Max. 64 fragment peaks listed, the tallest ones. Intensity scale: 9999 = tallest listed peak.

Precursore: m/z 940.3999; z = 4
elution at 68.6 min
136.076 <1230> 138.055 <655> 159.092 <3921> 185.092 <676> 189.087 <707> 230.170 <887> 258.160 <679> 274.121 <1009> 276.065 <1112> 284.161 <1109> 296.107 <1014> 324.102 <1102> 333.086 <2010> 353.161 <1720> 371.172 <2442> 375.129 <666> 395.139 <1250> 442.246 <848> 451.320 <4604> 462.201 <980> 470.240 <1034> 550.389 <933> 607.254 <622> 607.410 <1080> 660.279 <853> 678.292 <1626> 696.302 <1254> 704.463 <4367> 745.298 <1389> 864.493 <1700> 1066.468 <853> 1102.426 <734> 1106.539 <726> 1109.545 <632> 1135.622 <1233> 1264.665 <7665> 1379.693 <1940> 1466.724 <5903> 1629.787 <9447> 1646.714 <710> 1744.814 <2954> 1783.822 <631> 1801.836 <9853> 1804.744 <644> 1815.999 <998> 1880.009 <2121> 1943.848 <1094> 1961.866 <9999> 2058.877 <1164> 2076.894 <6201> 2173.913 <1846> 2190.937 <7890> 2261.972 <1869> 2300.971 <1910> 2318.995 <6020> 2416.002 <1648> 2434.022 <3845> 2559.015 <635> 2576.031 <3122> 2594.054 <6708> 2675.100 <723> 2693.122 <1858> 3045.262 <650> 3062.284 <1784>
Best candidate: TSLC[+57.0215]YAPSWVC[+57.0215]DGANDC[+57.0215]GDYSDERDC[+57.0215]PGVK[+304.2071]
P(correct): 99%
Modified residues: carbamidomethylation on C4, carbamidomethylation on C11, carbamidomethylation on C17, carbamidomethylation on C26 and a TMTpro tag on K30
Molecular formula: C149[13C]7H233N41[15N]2O57S4
Share of listed intensity explained: 91%
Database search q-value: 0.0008
Matched peaks: 451.320 y1, 550.389 y2, 607.410 y3, 704.463 y4, 864.493 y5, 1135.622 y7, 1264.665 y8, 1379.693 y9, 1466.724 y10, 1629.787 y11, 1744.814 y12, 1801.836 y13, 1961.866 y14, 2076.894 y15, 2190.937 y16, 2261.972 y17, 2318.995 y18, 2434.022 y19, 2594.054 y20, 2693.122 y21, 189.087 b2, 462.201 b4, 696.302 b6, 1066.468 b9, 1783.822 y13-H2O, 1943.848 y14-H2O, 2058.877 y15-H2O, 2173.913 y16-NH3, 2300.971 y18-H2O, 2416.002 y19-H2O, 2576.031 y20-H2O, 2675.100 y21-H2O, 3045.262 y24-H2O, 284.161 b3-H2O, 607.254 b5-H2O, 678.292 b6-H2O, 185.092 internal PS, 274.121 internal LC[+57.0215], 276.065 internal C[+57.0215]D, 296.107 internal C[+57.0215]Y-CO, 324.102 internal C[+57.0215]Y, 333.086 internal C[+57.0215]DG, 353.161 internal PSW-H2O, 371.172 internal PSW, 395.139 internal C[+57.0215]YA, 470.240 internal PSWV, 745.298 internal PSWVC[+57.0215]D, 136.076 imm. Y, 159.092 imm. W

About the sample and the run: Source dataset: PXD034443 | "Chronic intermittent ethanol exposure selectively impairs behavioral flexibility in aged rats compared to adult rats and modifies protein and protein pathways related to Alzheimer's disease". Species: Rattus norvegicus. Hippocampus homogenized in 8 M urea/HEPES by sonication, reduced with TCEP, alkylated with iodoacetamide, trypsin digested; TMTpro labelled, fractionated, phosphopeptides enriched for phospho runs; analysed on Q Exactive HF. Sample conditions: material: hippocampus; time: young adult (8 weeks old at start); tmt mix: ethanol gavage and water gavage rats; fraction: 11. The proteins had been digested by trypsin. Source instrument: Q Exactive HF.